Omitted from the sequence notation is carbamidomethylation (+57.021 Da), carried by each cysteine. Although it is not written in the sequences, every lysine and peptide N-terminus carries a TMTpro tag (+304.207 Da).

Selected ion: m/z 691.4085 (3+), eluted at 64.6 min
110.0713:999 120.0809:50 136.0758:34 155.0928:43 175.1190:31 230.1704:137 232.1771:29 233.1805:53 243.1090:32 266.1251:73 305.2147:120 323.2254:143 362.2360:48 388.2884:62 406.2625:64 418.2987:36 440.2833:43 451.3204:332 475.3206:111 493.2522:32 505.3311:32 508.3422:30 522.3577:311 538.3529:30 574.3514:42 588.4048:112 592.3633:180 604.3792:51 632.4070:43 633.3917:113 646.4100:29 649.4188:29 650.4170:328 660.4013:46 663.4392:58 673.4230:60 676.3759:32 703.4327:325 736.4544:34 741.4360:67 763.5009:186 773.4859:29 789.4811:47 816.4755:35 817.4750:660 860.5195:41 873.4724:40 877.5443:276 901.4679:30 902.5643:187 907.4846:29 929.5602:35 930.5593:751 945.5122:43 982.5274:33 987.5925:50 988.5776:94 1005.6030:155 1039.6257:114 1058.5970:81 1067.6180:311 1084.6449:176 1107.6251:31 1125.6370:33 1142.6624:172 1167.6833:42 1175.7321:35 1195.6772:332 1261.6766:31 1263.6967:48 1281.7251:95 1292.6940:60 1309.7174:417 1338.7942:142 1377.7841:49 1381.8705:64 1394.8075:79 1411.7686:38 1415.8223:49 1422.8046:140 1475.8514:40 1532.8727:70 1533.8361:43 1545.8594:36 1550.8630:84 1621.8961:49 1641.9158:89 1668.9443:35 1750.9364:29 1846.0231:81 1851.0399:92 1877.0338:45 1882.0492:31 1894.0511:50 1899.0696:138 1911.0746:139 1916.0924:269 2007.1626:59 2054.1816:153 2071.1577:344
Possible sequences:
  GLLDNLHQNIQAK, probability 0.99
Theoretical neutral mass: 2071.2035 Da | Mass error: +0.1 ppm | Explained intensity: 64% | Backbone bonds with an ion: 12 of 12 | Taxon: Rattus norvegicus | Precursor neutral mass: 2071.204 Da | Order taken from the database: none
Annotated peaks: immonium H at 110.0713, int QN at 243.1090, int HQ at 266.1251, intact tag at 305.2147, b1 at 362.2360, y1 at 451.3204, b2 at 475.3206, int NLHQ at 493.2522, y2-NH3 at 505.3311, y2 at 522.3577, b3 at 588.4048, y3-H2O at 632.4070, y3-NH3 at 633.3917, y3 at 650.4170, b4 at 703.4327, y4 at 763.5009, a5 at 789.4811, b5 at 817.4750, y5-NH3 at 860.5195, y5 at 877.5443, a6 at 902.5643, b6 at 930.5593, y6-NH3 at 988.5776, y6 at 1005.6030, a7 at 1039.6257, b7 at 1067.6180, y7-NH3 at 1125.6370, y7 at 1142.6624, a8 at 1167.6833, b8 at 1195.6772, a9 at 1281.7251, b9-NH3 at 1292.6940, b9 at 1309.7174, a10 at 1394.8075, b10 at 1422.8046, b11-NH3 at 1533.8361, b11 at 1550.8630, b12 at 1621.8961

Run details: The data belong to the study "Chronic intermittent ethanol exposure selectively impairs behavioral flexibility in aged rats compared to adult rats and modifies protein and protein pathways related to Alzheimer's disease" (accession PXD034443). In terms of species, the sample is from Rattus norvegicus. Protease used: trypsin. The mass spectrometer was Q Exactive HF.